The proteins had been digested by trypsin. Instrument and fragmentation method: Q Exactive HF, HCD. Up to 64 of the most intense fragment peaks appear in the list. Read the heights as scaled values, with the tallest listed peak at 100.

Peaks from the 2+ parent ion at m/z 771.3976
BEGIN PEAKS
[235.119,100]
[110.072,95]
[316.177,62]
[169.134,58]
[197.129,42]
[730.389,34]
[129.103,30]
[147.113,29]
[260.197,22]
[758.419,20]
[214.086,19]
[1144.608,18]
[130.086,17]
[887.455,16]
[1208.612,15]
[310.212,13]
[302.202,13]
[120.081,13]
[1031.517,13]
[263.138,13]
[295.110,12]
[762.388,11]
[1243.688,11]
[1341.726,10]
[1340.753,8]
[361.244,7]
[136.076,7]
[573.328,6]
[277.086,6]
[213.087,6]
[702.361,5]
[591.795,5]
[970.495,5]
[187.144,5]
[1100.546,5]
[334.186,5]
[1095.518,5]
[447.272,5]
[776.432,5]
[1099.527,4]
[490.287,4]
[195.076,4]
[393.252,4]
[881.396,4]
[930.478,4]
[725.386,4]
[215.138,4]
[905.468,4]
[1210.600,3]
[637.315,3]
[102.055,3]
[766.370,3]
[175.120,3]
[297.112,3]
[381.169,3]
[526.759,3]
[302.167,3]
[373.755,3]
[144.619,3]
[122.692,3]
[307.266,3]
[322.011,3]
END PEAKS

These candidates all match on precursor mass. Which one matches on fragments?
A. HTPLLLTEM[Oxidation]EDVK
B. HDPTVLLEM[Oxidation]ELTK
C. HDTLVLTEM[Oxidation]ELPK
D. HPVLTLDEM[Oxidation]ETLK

HPVLTLDEM[Oxidation]ETLK, labeled D. Matched b and y ion counts: 1 for A, 8 for B, 1 for C and 15 for D.

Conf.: 0.99
Annotated peaks: 102.06 (imm(E)), 110.07 (imm(H)), 129.10 (y1-H2O), 130.09 (y1-NH3), 147.11 (y1), 169.13 (int PV-CO), 187.14 (int LT-CO), 197.13 (int PV), 215.14 (int LT), 235.12 (b2), 260.20 (y2), 277.09 (int EM[Oxidation]), 310.21 (int PVL), 316.18 (b3-H2O), 334.19 (b3), 361.24 (y3), 447.27 (b4), 490.29 (y4), 526.76 (b9++), 573.33 (y5-CH4SO), 637.32 (y5), 758.42 (b7-H2O), 762.39 (precursor-H2O++), 766.37 (y6), 776.43 (b7), 881.40 (y7), 887.46 (b8-H2O), 905.47 (b8), 930.48 (y8-CH4SO), 1095.52 (y9), 1144.61 (y10-CH4SO), 1208.61 (y10)